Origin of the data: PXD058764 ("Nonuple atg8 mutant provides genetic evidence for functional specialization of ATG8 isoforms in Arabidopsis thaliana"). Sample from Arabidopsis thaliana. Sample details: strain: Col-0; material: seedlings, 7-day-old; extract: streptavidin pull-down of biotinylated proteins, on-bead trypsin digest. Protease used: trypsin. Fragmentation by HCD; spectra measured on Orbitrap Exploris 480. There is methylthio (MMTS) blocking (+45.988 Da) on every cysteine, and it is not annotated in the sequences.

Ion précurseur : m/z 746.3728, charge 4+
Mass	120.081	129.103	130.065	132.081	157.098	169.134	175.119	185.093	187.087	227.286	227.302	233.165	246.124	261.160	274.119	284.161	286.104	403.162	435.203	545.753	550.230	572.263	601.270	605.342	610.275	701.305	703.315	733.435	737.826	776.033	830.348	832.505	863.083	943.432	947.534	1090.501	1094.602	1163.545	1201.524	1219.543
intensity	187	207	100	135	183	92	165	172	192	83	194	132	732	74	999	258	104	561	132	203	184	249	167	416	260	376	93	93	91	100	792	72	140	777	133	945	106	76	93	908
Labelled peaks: 175.119 y1, 605.342 y5, 733.435 y6, 832.505 y7, 947.534 y8, 1094.602 y9, 1163.545 y20^2+, 776.033 y20^3+, 185.093 b2, 284.161 b3, 157.098 a2, 120.081 immonium F
Best candidate: SPVIFIGTGEHMDEFEVFDVKPFVSR [0.90]
Elemental formula: C138H204N32O40S
Theoretical neutral mass: 2981.4633 Da
Share of listed intensity explained: 18%
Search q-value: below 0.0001
Residues the ladder does not order: S1-P2, I4-I6, G7-V17, P22-S25